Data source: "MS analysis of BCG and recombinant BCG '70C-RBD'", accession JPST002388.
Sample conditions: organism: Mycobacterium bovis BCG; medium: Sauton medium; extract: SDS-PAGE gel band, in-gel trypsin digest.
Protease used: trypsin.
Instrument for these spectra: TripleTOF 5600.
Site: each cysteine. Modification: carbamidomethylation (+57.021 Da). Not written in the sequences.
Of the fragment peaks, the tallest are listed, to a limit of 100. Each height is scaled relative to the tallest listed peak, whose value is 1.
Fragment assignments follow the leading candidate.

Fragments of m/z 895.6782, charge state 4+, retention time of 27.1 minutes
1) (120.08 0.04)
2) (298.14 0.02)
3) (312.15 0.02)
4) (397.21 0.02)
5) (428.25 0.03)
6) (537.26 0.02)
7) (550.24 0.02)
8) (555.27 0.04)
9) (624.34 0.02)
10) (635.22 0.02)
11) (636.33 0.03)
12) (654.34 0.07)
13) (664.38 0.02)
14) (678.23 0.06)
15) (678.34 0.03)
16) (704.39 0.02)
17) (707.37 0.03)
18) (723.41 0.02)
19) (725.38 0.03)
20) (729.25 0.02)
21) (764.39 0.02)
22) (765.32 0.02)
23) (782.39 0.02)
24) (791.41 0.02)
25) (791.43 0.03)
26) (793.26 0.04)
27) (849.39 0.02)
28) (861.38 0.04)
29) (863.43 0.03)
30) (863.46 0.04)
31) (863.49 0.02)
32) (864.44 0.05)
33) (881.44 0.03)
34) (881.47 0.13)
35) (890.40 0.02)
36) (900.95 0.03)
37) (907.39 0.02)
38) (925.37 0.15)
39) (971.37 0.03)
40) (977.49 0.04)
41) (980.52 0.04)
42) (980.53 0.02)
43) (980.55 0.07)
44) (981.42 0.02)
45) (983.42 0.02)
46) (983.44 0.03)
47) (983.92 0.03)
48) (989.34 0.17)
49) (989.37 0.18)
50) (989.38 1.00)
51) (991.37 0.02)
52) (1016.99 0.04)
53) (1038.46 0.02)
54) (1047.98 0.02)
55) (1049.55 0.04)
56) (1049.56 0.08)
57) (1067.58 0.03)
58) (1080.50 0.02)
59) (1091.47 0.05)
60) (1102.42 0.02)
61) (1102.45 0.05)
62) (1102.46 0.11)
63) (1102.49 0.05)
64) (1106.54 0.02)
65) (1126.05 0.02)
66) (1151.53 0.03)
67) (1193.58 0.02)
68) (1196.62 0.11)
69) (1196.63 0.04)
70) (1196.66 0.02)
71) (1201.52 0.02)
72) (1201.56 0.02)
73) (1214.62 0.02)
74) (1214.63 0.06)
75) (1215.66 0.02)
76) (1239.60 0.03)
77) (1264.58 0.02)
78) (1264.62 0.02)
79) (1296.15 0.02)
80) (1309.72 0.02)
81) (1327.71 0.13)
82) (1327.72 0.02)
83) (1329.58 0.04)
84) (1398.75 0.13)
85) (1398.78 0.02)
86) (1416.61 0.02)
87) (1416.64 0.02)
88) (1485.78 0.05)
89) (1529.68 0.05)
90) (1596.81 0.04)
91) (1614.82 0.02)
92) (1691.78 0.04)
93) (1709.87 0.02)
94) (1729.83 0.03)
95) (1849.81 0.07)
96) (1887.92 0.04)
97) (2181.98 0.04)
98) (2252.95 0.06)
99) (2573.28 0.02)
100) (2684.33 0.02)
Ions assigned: y_7 678.23, y_8 +D 793.26, y_10 +PV 989.38, y_11 +I 1102.46, y_12 +V 1201.52, y_14 +GA 1329.58, y_15 +S 1416.61, y_16 +I 1529.68, y_18^2 +SY 890.40, y_20^2 +DA 983.44, y_22^2 +SE 1091.47, y_23 +A 2252.95, b_6 555.27, b_7 +V 654.34, b_8 +A 725.38, b_9 +G 782.39, b_10 +V 881.47, b_11 +V 980.55, b_12 +S 1067.58, b_13 +F 1214.63, b_14 +L 1327.72, b_15 +A 1398.75, b_16 +S 1485.78, b_17 +E 1614.82, b_18 +D 1729.83, b_20 +AS 1887.92, y_8-CH4SO 729.25, y_10-CH4SO 925.37, y_10-H2O 971.37, y_11-CH4SO 1038.46, b_6-H2O 537.26, b_7-H2O 636.33, b_8-H2O 707.37, b_9-H2O 764.39, b_10-H2O 863.46, b_12-H2O 1049.56, b_13-H2O 1196.63, b_14-H2O 1309.72, b_17-H2O 1596.81, b_27-H2O 2573.28, int. PAE 298.14, int. PVD 312.15, int. PAEV 397.21, immonium F 120.08, y_20^2 13C 983.92
Likeliest peptide: VGTPAEVAGVVSFLASEDASYISGAVIPVDGGM[Oxidation]GM[Oxidation]GH, probability 0.99
Formula: C155H243N39O54S2 | Bonds covered: 23 of 36 | Observed mass: 3578.684 Da | Order not fixed by the main ion series: V1-E6, G24-A25, P28-V29, G31-H37